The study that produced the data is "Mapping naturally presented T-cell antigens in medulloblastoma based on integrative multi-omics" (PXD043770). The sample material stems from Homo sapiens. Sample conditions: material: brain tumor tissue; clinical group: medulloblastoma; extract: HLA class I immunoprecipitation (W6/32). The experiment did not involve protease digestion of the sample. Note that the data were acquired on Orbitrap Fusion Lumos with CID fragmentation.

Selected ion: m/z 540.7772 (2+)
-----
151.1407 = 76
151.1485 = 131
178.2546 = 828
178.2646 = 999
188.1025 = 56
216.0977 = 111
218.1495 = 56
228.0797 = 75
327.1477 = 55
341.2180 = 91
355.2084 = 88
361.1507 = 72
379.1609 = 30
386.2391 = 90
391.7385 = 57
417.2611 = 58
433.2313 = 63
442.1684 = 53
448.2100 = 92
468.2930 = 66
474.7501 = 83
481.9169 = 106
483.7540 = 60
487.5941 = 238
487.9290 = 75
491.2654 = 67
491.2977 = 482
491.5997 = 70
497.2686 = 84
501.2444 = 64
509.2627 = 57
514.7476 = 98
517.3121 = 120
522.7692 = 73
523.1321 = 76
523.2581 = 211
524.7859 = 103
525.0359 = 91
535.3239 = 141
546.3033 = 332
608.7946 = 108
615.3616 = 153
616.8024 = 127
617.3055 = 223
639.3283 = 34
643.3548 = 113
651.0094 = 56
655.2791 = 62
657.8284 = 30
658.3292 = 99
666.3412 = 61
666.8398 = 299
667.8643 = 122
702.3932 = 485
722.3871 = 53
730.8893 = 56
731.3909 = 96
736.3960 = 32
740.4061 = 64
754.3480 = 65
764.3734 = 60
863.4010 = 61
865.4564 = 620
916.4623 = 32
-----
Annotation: 218.1495 y2, 355.2084 y3, 468.2930 y4, 615.3616 y5, 702.3932 y6, 865.4564 y7, 433.2313 y7++, 483.7540 y8++, 216.0977 b2, 379.1609 b3, 863.4010 b7, 474.7501 y8-H2O++, 361.1507 b3-H2O, 188.1025 a2
Peptide call: NTYSFIHAK (99%)
PTMs: none
Chemical formula: C50H73N13O14
Precursor error: -0.1 ppm
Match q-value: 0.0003
Source protein: SEC14-like protein 2 (SEC14L2, O76054)
Probable second peptide in the scan: RIFEPPPPK, 2+, precursor 540.81. Ions: 341.2180 y3, 417.2611 b3, 535.3239 y5, 546.3033 b4, 643.3548 b5, 740.4061 b6